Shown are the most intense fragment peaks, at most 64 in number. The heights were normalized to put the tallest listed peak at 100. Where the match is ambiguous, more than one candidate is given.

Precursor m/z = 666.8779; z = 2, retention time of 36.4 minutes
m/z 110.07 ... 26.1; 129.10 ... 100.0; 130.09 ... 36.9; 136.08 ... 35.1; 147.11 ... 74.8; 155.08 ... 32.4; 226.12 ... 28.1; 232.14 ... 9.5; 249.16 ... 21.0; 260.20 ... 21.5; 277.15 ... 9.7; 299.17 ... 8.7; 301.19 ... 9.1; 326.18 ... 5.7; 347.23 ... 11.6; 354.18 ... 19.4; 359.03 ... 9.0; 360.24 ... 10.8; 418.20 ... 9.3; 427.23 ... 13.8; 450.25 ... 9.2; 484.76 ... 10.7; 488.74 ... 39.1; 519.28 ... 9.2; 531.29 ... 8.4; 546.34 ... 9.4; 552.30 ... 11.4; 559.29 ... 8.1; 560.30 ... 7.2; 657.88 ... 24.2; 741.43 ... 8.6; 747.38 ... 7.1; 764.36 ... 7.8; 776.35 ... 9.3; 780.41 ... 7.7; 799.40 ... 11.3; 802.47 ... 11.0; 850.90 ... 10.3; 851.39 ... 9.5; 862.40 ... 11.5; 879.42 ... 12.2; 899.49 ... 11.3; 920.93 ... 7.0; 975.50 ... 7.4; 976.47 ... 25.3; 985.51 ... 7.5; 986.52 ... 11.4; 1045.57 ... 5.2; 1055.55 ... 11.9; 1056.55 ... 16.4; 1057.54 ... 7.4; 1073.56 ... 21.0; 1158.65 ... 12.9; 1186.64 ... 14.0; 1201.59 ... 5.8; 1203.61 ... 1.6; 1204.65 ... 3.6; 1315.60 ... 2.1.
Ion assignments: 147.11 (y1 +K) | 260.20 (y2 +L) | 347.23 (y3 +S) | 802.47 (y8) | 418.20 (b4) | 531.29 (b5 +L) | 741.43 (b7 +PL) | 899.49 (b9 +SA) | 450.25 (b9^2) | 986.52 (b10 +S) | 1073.56 (b11 +S) | 1186.64 (b12 +L) | 129.10 (y1-H2O) | 130.09 (y1-NH3) | 484.76 (b10-H2O^2) | 1055.55 (b11-H2O) | 1045.57 (a11) | 1158.65 (a12) | 657.88 (p-H2O^2)
Match: SSSRLPLSASSLK
P(correct): 0.99
Close rivals: none found
PTMs: none; Chemical formula: C56H101N17O20; Calculated mass: 1331.7409 Da; Precursor error: +0.3 ppm; Explained intensity: 46%; Backbone bonds with an ion: 7 of 12; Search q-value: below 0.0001; Neutral mass: 1331.741 Da; Residues the ladder does not order: S1-R4, P6-L7, S8-A9

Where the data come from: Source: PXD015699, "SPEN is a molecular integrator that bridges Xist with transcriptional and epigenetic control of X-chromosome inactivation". Source species: Mus musculus. Recorded for this sample: material: nuclear extract; extract: GFP-trap immunoprecipitate. Proteolysis: trypsin. The instrument in this experiment was Q Exactive HF-X; ions were fragmented by HCD.